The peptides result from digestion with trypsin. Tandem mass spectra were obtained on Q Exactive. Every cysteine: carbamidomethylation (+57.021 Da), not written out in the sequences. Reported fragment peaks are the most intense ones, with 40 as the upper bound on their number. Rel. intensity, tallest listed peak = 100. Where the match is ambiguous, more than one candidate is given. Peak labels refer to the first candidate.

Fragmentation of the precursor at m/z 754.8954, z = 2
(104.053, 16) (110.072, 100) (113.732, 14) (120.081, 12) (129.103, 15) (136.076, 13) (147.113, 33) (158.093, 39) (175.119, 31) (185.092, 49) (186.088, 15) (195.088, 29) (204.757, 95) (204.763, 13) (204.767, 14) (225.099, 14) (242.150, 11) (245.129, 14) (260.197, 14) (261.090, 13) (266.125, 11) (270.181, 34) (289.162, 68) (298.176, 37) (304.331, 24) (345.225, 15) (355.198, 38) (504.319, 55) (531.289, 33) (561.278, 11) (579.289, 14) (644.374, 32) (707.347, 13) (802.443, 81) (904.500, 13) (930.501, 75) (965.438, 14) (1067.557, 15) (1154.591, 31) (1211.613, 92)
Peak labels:
110.072: imm H
158.093: y1-NH3
175.119: y1
185.092: b2
225.099: internal SH
242.150: internal ALG
266.125: internal HQ
270.181: a3
289.162: y2
298.176: b3
355.198: b4
531.289: y4
561.278: b6-H2O
579.289: b6
644.374: y5
707.347: b7
802.443: y7
930.501: y8
1067.557: y9
1154.591: y10
1211.613: y11
Plausible peptides: {"[Acetyl]-AALGSHQSALLENR": "high"}
PTMs: acetylation on the N-terminus | Elemental formula: C63H105N21O22 | Precursor mass error: +1.3 ppm | Share of listed intensity explained: 66% | Backbone bonds with an ion: 10 of 13 | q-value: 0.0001 | Precursor neutral mass: 1507.776 Da